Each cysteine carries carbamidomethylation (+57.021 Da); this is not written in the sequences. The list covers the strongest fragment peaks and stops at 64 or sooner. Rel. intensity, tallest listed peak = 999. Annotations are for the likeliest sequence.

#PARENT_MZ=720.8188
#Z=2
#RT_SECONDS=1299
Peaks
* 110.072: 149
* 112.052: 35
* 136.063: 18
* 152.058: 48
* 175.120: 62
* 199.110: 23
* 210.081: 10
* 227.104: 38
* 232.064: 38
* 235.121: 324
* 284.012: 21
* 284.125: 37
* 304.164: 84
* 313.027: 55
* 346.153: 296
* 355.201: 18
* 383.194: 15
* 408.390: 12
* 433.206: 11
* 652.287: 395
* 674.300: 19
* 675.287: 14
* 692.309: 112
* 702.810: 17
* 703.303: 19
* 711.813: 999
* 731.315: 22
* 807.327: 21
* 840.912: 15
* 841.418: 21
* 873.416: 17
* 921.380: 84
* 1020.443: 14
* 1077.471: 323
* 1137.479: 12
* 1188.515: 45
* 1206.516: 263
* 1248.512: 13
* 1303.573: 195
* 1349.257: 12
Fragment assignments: y1 at 175.12, y2 at 304.16, y3 at 433.21, y5 at 692.31, y7 at 921.38, y8 at 1020.44, y9 at 1077.47, y10 at 1206.52, y11 at 1303.57, y11²⁺ at 652.29, b2 at 235.12, b10 at 1137.48, y5-H2O at 674.30, y5-NH3 at 675.29, b3-H2O at 346.15, b7-H2O at 731.32, b11-H2O at 1248.51, prec-H2O²⁺ at 711.81, PE-CO internal at 199.11, PE internal at 227.10, PEG internal at 284.13, PEGV internal at 383.19, imm(H) at 110.07
ID: HPEGVNDQMEER
Assignment confidence: 0.99
Runners-up: none found
Calculated monoisotopic mass: 1439.6099 Da; Explained intensity: 89%; Protein: Melanoma-associated antigen B10 (MAGEB10, Q96LZ2); Residues whose order the peaks leave open: N6-D7, Q8-M9

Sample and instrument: The biological source of the sample is Homo sapiens. The enzyme used for digestion was trypsin. Peptides were fragmented with HCD.